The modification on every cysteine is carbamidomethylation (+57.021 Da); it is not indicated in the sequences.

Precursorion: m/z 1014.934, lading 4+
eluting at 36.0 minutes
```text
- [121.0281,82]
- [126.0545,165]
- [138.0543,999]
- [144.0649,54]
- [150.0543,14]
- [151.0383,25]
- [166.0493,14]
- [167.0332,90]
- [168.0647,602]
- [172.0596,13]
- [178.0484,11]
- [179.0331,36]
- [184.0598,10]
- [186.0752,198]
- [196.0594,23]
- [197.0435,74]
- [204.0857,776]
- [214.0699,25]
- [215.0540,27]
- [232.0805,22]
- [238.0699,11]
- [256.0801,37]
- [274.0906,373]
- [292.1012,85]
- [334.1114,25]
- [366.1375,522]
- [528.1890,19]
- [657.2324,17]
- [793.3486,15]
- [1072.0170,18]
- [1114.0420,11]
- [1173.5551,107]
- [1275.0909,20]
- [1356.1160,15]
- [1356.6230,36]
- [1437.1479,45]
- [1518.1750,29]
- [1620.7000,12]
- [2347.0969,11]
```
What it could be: unknown

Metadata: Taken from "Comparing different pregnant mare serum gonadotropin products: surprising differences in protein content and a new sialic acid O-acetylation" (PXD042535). The sample originates from Equus caballus. Sample details: material: pregnant mare serum gonadotropin product; product: company A. Digest: trypsin. Instrument = Q Exactive.